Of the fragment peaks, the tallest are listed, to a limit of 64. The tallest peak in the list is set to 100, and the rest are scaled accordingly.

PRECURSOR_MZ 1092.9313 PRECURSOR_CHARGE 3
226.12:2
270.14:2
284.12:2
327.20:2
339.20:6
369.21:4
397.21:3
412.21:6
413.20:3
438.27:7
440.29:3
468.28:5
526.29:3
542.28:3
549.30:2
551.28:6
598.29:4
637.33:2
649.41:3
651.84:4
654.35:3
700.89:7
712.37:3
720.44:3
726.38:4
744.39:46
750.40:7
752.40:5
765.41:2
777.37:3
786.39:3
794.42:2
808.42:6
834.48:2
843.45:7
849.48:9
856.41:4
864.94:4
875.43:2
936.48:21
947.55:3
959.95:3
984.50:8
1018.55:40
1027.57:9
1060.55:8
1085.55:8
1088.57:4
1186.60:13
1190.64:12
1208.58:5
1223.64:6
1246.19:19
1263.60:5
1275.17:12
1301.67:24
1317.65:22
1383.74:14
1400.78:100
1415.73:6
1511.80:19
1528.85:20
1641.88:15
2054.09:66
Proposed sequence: STVSPSVQPQIVPSEVLQPLNEINAFLNKK
Posterior probability: 90%
Not ruled out: none found
PTMs: none
Elemental formula: C147H242N38O46
Share of listed intensity explained: 55%
Bonds covered: 9 of 29
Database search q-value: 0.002
Measured neutral mass: 3275.772 Da
Termini: one end was not made by the enzyme
Marked peaks:
226.12 → int QP
270.14 → b3-H2O
339.20 → int PQI
412.21 → int PSVQ
413.20 → int VPSE
438.27 → int PQIV
637.33 → int PSVQPQ
649.41 → y5
654.35 → int PSEVLQ
700.89 → y12 2+
720.44 → y6
786.39 → b8
834.48 → y7
947.55 → y8
1018.55 → y18-H2O 2+
1027.57 → y18 2+
1190.64 → y10
1223.64 → b12
1246.19 → y22 2+
1383.74 → y12-NH3
1400.78 → y12
1511.80 → y13-NH3
1528.85 → y13
2054.09 → y18

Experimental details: Sample organism: Polytomella sp. SAG 198.80. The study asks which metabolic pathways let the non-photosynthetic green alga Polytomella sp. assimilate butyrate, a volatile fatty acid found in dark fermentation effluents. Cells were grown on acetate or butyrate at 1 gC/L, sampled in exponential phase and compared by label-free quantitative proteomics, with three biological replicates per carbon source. Experimental condition: strain: SAG 198.80; material: cells; medium: HAP medium with acetate (1 gC/L); time: exponential growth phase. The sample was digested using trypsin. Spectra from Q Exactive HF.